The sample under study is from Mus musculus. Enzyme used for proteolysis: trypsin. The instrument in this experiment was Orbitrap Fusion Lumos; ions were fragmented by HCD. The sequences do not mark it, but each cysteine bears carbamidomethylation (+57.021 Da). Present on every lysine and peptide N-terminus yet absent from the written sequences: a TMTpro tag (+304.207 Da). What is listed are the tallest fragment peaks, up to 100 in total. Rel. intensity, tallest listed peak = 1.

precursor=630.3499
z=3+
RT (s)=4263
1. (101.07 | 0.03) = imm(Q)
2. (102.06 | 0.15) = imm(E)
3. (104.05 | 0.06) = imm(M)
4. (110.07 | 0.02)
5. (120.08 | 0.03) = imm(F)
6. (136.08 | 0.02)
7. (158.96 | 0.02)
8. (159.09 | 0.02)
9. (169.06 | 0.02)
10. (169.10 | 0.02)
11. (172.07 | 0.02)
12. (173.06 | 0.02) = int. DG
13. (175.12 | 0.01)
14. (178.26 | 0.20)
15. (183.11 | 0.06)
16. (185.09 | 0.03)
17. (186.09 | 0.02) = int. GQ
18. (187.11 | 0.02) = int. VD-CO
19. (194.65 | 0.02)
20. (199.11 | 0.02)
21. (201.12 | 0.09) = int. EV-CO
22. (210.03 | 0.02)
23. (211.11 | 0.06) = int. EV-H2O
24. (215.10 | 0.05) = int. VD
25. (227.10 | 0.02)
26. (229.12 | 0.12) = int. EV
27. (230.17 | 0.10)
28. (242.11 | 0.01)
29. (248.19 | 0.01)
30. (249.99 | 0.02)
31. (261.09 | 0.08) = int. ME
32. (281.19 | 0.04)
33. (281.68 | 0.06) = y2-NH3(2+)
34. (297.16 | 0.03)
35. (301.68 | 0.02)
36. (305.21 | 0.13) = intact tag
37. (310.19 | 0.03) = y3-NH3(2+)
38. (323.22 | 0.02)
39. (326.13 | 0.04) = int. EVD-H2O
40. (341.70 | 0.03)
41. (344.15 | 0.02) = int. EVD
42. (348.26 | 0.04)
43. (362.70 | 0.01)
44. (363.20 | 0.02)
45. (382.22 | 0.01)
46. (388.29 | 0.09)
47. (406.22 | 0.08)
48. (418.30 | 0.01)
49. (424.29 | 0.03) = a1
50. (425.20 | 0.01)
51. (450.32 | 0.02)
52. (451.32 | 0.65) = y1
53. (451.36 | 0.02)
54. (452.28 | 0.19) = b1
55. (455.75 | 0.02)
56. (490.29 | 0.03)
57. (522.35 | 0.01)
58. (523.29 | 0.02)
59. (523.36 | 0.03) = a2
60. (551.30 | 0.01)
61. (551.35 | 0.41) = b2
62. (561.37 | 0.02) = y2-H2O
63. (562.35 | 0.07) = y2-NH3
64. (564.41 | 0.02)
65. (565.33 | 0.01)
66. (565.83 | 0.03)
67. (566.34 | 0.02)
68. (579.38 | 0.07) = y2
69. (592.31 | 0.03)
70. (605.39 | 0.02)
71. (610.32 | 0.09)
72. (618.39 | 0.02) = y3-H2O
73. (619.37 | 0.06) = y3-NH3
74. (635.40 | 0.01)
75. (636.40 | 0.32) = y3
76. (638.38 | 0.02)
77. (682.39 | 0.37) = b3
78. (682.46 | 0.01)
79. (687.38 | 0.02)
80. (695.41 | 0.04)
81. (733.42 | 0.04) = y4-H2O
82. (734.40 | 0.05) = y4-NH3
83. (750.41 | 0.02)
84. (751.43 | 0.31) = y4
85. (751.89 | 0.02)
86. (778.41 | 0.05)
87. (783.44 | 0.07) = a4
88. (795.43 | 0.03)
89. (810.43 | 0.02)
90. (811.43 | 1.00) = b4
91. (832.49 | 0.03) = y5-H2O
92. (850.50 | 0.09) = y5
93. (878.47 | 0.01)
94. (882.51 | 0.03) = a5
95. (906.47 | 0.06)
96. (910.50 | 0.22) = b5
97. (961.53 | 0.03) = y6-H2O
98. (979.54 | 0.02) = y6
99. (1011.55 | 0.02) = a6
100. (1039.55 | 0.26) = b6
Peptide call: FVMEVEVDGQK (99%)
PTMs: only the fixed ones
Elemental formula: C72[13C]14H139N15[15N]4O25S
Calculated monoisotopic mass: 1888.0261 Da
Precursor mass error: +0.9 ppm
Bond coverage: 10 of 10
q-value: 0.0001
Precursor neutral mass: 1888.028 Da
Order not shown by the fragments: none